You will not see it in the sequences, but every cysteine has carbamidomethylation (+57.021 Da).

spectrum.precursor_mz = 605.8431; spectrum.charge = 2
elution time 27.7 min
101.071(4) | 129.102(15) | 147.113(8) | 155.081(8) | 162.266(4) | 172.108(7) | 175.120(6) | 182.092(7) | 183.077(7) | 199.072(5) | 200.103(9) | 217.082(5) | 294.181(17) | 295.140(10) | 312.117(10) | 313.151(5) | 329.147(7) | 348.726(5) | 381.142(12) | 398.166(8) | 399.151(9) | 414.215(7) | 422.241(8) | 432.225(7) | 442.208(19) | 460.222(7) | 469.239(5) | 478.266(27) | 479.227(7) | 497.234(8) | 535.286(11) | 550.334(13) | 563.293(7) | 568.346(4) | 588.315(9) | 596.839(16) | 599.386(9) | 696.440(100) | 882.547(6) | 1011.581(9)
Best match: QAESVPPVQKK
Posterior probability: 0.99
Other contenders: none
Modifications: none; Precursor error: -0.1 ppm; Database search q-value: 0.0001
Interpreted peaks: {"101.07": "a1", "129.10": "y1-H2O", "147.11": "y1", "172.11": "a2", "182.09": "b2-H2O", "183.08": "b2-NH3", "199.07": "int ES-H2O", "200.10": "b2", "217.08": "int ES", "294.18": "int VPP", "312.12": "b3-NH3", "329.15": "b3", "348.73": "y6^2", "398.17": "b4-H2O", "399.15": "b4-NH3", "422.24": "int PPVQ", "497.23": "b5-H2O", "550.33": "int PPVQK", "596.84": "parent-H2O^2", "599.39": "y5", "696.44": "y6", "882.55": "y8", "1011.58": "y9"}

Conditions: The peptides result from digestion with trypsin. Source instrument: Q Exactive.